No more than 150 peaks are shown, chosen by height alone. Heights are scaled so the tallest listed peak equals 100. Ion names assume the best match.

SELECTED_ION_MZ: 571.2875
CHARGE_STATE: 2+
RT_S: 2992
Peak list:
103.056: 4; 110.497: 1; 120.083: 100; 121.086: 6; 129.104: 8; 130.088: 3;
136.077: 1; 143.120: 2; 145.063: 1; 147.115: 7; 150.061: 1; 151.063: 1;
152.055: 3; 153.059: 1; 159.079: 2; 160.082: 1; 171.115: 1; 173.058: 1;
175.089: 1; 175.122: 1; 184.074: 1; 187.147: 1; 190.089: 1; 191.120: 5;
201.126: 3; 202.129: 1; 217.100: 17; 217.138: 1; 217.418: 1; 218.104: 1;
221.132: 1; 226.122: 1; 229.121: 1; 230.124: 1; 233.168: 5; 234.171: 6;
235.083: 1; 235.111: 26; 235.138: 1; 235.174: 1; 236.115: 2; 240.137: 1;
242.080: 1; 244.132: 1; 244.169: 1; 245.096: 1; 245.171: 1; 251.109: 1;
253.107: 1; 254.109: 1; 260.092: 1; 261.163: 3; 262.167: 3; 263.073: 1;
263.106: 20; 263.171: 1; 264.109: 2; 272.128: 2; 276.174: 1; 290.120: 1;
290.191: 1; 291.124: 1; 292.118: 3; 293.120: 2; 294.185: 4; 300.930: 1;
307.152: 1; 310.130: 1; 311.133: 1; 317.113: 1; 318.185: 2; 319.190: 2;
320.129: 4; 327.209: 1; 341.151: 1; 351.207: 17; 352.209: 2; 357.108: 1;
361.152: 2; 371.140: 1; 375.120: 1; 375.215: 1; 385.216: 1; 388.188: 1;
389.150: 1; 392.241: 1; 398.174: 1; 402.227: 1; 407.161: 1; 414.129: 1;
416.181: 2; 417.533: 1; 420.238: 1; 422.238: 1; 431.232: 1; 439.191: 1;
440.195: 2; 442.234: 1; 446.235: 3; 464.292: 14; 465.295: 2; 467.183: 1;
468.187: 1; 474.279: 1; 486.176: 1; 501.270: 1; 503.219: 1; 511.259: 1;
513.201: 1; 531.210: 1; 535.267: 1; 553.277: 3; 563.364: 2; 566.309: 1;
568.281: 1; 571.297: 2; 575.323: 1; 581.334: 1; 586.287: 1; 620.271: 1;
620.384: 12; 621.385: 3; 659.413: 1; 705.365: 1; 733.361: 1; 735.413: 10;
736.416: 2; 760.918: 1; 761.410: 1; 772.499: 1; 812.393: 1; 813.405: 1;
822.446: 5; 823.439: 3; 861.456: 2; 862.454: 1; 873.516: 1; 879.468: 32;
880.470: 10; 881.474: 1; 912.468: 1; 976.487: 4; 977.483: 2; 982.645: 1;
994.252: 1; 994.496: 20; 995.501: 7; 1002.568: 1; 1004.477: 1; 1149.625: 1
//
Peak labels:
120.083,imm. F
121.086,imm. F isotope
129.104,y1-H2O
130.088,y1-NH3
143.120,LG-CO internal
145.063,GS internal
147.115,y1
171.115,LG internal
173.058,DG internal
235.111,a2
236.115,a2 isotope
242.080,DGS-H2O internal
245.096,b2-H2O
260.092,DGS internal
263.106,b2
264.109,b2 isotope
272.128,DGV internal
276.174,y2-H2O
294.185,y2
317.113,GSDG internal
318.185,LGF internal
320.129,b3
327.209,GVLG internal
351.207,y3
352.209,y3 isotope
375.120,DGSD internal
385.216,DGVL internal
389.150,b4-H2O
407.161,b4
431.232,y9-H2O²⁺
464.292,y4
465.295,y4 isotope
563.364,y5
620.384,y6
621.385,y6 isotope
735.413,y7
736.416,y7 isotope
822.446,y8
861.456,y9-H2O
862.454,y9-H2O isotope
879.468,y9
880.470,y9 isotope
881.474,y9 2nd isotope
976.487,y10-H2O
977.483,y10-H2O isotope
994.496,y10
995.501,y10 isotope
Best hit: FDGSDGVLGFK, 99%
Modified residues: none; Formula: C52H76N12O17; Theoretical neutral mass: 1140.5451 Da; Share of listed intensity explained: 71%; Measured neutral mass: 1140.560 Da

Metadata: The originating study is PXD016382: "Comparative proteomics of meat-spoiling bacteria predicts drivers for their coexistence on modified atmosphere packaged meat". Digestion: trypsin. Recorded with HCD fragmentation (instrument: Q Exactive HF-X).